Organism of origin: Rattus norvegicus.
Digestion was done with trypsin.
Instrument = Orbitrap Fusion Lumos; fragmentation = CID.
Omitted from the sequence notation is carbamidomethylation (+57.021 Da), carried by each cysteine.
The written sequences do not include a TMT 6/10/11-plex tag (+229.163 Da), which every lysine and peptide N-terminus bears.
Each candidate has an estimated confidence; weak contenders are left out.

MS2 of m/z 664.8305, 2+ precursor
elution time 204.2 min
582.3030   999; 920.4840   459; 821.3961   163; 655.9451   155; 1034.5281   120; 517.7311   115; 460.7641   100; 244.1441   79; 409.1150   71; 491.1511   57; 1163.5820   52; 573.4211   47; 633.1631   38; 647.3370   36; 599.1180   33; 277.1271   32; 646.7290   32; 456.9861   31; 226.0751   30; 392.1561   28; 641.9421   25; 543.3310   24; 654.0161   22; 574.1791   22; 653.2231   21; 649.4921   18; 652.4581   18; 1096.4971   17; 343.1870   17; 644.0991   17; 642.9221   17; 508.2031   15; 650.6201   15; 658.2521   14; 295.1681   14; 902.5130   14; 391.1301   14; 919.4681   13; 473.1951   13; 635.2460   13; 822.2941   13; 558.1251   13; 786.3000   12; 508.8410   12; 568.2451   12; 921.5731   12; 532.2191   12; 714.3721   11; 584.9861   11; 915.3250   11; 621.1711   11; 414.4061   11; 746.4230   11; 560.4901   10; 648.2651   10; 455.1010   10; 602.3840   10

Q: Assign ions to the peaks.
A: 786.3000 y6; 543.3310 b3 +AIE; 821.3961 b5 +DY; 920.4840 b6 +V; 1034.5281 b7 +N; 1163.5820 b8 +E; 277.1271 y2-H2O; 392.1561 y3-NH3; 902.5130 b6-H2O

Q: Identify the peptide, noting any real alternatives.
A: AIEDYVNEF (0.99)

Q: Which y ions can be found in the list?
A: y6.

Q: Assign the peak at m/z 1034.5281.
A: Ion b7 is the peak at m/z 1034.5281: the first 7 residues (AIEDYVN), charge 1+.

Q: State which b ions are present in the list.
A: b3, b5, b6, b7 and b8.

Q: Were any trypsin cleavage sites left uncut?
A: Count: 0.